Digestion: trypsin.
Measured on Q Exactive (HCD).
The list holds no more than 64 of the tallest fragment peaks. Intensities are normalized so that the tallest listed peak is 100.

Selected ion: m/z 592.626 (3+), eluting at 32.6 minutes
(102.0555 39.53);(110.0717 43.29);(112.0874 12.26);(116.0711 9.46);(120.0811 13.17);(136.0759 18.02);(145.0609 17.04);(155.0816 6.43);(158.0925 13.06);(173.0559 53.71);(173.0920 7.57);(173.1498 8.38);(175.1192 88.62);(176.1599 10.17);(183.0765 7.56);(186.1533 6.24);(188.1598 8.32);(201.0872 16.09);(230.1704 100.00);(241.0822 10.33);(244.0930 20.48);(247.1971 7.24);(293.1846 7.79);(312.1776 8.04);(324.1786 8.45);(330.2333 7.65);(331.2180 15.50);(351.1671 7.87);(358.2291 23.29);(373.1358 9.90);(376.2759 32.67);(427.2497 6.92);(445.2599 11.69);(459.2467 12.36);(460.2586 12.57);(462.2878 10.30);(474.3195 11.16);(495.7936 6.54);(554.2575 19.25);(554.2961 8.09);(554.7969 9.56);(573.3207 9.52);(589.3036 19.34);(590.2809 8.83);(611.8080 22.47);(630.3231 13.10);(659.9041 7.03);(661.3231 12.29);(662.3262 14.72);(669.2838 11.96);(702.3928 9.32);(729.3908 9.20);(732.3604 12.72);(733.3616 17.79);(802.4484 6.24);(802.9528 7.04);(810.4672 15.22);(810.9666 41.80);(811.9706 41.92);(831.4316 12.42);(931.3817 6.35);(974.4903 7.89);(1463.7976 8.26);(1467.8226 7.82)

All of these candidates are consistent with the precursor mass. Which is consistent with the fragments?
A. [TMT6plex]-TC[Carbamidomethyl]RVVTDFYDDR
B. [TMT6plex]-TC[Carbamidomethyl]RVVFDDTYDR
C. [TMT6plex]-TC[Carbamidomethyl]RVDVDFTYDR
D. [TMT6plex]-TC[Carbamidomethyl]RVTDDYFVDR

B

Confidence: 0.99
Fragment assignments: intact tag = 230.1704, y1+ = 175.1192, b8++ = 611.8080, y4+ = 554.2575, imm Y = 136.0759, b1+ = 331.2180, b9++ = 662.3262, imm F = 120.0811, b3-NH3+ = 630.3231, y1-NH3+ = 158.0925, imm R-NH3 = 112.0874, y5+ = 669.2838, b7++ isotope = 554.7969, b4-NH3+ = 729.3908, b3++ = 324.1786, b7++ = 554.2961, y7+ = 931.3817